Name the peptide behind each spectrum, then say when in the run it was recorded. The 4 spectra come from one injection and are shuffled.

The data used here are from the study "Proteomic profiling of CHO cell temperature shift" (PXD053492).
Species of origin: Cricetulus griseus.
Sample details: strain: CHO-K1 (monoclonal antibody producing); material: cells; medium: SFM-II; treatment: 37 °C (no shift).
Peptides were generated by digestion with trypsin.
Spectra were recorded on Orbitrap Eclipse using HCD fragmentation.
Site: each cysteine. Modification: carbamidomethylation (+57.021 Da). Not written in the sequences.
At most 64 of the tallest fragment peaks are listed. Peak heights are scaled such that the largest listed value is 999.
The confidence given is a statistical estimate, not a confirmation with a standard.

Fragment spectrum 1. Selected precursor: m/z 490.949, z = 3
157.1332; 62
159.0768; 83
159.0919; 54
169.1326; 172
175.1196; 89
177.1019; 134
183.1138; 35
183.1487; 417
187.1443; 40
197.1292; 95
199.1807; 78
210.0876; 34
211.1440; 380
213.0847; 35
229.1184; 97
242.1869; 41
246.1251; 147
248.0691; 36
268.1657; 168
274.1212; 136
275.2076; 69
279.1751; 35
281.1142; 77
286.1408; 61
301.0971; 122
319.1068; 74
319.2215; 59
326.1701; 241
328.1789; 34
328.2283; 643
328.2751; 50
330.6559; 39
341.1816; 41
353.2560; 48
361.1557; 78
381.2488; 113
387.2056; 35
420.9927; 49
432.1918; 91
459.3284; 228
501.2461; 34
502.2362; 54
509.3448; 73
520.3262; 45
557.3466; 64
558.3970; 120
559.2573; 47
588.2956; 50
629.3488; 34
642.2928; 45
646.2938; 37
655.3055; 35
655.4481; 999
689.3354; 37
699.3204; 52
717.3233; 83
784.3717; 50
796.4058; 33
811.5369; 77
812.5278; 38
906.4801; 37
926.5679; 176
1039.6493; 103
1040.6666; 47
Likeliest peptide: ASCLLDGVPVALKK
Chance of being right: 0.99
Close rivals: none in contention
Fragment annotation: y2 at 275.2076 | y4 at 459.3284 | y5 at 558.3970 | y6 at 655.4481 | y6²⁺ at 328.2283 | y8 at 811.5369 | y9 at 926.5679 | y10 at 1039.6493 | y10²⁺ at 520.3262 | b2 at 159.0768 | b3 at 319.1068 | b4 at 432.1918 | b7 at 717.3233 | b3-H2O at 301.0971 | b6-H2O at 642.2928 | internal VP-CO at 169.1326 | internal VP at 197.1292 | internal LD at 229.1184 | internal LK at 242.1869 | internal CL-CO at 246.1251 | internal SC at 248.0691 | internal PVA at 268.1657 | internal CL at 274.1212 | internal LDG at 286.1408 | internal SCL at 361.1557 | internal PVAL at 381.2488 | internal CLL at 387.2056 | internal CLLD at 502.2362 | internal PVALK at 509.3448
Retention time: 74.4 min

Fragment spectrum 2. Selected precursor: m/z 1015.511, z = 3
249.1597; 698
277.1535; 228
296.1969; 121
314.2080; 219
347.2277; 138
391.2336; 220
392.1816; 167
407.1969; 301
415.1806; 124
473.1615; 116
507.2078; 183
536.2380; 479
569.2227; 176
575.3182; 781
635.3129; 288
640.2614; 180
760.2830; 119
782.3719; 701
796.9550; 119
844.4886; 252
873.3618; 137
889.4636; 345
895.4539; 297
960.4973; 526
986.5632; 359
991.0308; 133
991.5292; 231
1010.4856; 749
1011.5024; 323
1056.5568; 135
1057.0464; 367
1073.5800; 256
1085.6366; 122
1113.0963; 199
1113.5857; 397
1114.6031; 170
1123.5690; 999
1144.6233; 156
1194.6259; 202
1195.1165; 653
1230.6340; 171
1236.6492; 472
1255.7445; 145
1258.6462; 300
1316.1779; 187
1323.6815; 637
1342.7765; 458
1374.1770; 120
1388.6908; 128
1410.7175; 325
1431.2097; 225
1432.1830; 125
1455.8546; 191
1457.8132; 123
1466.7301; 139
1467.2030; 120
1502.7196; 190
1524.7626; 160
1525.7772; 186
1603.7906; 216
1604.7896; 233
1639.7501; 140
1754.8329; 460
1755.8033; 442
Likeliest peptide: IADDNGAYLMADMAHISGLVAAGVIPSPFK
Chance of being right: 0.99
Close rivals: none in contention
Fragment annotation: y3 at 391.2336 | y5 at 575.3182 | y8 at 844.4886 | y10 at 986.5632 | y11 at 1085.6366 | y13 at 1255.7445 | y14 at 1342.7765 | y15 at 1455.8546 | y16²⁺ at 796.9550 | y20²⁺ at 991.0308 | y21²⁺ at 1056.5568 | y22²⁺ at 1113.0963 | y23²⁺ at 1194.6259 | y25²⁺ at 1258.6462 | b4 at 415.1806 | y2-NH3 at 277.1535 | b6-NH3 at 569.2227 | b7-NH3 at 640.2614 | y20²⁺+i at 991.5292
Probable second peptide in the scan: LYDDNSSLLDIFVEMEK, 2+, precursor 1015.98. Ions: b3 at 392.1816 | y3 at 407.1969 | b4 at 507.2078 | y4 at 536.2380 | y6 at 782.3719 | y7 at 895.4539 | y8 at 1010.4856 | y9 at 1123.5690 | y10 at 1236.6492 | y11 at 1323.6815 | y12 at 1410.7175 | y13 at 1524.7626 | b15 at 1755.8033
Retention time: 137.0 min

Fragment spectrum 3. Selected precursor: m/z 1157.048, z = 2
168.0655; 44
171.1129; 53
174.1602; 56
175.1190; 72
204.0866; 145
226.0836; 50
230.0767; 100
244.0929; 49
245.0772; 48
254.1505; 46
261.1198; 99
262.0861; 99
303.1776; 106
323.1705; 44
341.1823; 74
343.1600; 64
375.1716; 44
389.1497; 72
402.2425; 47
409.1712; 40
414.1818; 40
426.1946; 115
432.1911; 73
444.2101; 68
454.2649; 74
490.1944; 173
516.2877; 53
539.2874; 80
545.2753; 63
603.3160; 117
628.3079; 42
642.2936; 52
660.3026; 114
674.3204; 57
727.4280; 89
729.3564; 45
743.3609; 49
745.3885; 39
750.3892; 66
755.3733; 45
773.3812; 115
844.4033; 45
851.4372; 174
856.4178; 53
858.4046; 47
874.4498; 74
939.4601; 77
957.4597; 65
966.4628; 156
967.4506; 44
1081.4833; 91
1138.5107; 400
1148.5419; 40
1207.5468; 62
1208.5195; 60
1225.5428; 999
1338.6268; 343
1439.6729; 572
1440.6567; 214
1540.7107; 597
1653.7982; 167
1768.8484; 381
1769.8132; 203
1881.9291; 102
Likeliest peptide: AVTCIDLTTLSGDDTFSNVQR
Chance of being right: 0.99
Close rivals: none in contention
Fragment annotation: y1 at 175.1190 | y2 at 303.1776 | y3 at 402.2425 | y4 at 516.2877 | y5 at 603.3160 | y6 at 750.3892 | y7 at 851.4372 | y8 at 966.4628 | y9 at 1081.4833 | y10 at 1138.5107 | y11 at 1225.5428 | y12 at 1338.6268 | y13 at 1439.6729 | y14 at 1540.7107 | y15 at 1653.7982 | y16 at 1768.8484 | y17 at 1881.9291 | b2 at 171.1129 | b4 at 432.1911 | b5 at 545.2753 | b6 at 660.3026 | b7 at 773.3812 | y11-NH3 at 1208.5195 | b3-H2O at 254.1505 | b4-H2O at 414.1818 | b6-H2O at 642.2936 | b7-H2O at 755.3733 | b8-H2O at 856.4178 | a7 at 745.3885 | prec-NH3²⁺ at 1148.5419 | internal TC at 262.0861 | internal TCI at 375.1716 | internal CID at 389.1497 | internal TCID at 490.1944
Retention time: 102.9 min

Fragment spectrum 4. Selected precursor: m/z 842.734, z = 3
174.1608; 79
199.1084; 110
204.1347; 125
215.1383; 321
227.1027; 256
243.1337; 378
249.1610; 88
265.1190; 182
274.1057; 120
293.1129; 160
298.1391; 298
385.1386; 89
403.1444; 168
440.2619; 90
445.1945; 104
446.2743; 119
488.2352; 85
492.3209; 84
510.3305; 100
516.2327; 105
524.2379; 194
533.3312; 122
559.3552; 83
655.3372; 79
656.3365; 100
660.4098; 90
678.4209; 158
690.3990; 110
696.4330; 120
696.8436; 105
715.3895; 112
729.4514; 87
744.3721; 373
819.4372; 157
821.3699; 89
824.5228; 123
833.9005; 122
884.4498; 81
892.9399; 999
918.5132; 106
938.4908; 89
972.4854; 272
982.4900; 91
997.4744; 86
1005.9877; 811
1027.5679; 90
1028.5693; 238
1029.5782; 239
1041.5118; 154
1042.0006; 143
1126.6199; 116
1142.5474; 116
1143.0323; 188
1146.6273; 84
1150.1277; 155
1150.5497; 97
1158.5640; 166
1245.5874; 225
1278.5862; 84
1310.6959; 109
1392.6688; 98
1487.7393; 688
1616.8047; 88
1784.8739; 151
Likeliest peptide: IESDAPEPAEPEDDLDIMLGNKK
Chance of being right: 0.99
Close rivals: none in contention
Fragment annotation: y4 at 446.2743 | y5 at 559.3552 | y6 at 690.3990 | y8 at 918.5132 | y10 at 1146.6273 | y13 at 1487.7393 | y13²⁺ at 744.3721 | y14 at 1616.8047 | y16 at 1784.8739 | y16²⁺ at 892.9399 | y18²⁺ at 1005.9877 | y19²⁺ at 1041.5118 | y21²⁺ at 1142.5474 | b2 at 243.1337 | b4 at 445.1945 | b5 at 516.2327 | y18-NH3²⁺ at 997.4744 | b8-H2O at 821.3699 | a2 at 215.1383 | a5 at 488.2352 | internal PE-CO at 199.1084 | internal PE at 227.1027 | internal SDA at 274.1057 | internal APE at 298.1391 | internal ESDA at 403.1444 | internal PEPAE at 524.2379
Retention time: 90.1 min